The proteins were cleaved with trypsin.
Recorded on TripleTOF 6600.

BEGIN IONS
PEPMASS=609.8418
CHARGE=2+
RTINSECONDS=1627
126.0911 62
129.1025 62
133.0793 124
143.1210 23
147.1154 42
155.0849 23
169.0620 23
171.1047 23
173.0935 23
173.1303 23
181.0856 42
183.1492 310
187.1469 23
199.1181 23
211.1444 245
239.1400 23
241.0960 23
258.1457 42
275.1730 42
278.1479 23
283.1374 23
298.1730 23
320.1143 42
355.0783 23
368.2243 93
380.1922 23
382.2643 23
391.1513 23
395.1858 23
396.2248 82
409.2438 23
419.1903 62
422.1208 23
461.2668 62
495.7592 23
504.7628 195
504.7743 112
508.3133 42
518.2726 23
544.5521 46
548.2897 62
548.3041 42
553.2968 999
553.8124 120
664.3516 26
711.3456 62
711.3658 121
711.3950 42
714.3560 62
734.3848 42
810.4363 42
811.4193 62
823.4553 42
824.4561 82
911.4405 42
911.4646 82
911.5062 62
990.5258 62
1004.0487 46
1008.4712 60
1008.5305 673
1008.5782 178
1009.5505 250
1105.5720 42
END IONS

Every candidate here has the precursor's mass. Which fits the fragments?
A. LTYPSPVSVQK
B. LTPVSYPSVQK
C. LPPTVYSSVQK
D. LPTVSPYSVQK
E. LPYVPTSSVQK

Choice C, LPPTVYSSVQK. The b and y ions that match come to 5 for A, 5 for B, 14 for C, 8 for D and 9 for E.

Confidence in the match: 0.99
Marked peaks: {"129.1025": "y1-18", "147.1154": "y1", "183.1492": "a2", "211.1444": "b2", "258.1457": "y2-17", "275.1730": "y2", "298.1730": "PTV internal", "409.2438": "b4", "461.2668": "y4", "495.7592": "y9-18^2", "504.7743": "y9^2", "508.3133": "b5", "548.3041": "y5", "553.2968": "y10^2", "711.3658": "y6", "810.4363": "y7", "911.4646": "y8", "990.5258": "y9-18", "1008.5305": "y9", "1009.5505": "y9+i", "1105.5720": "y10"}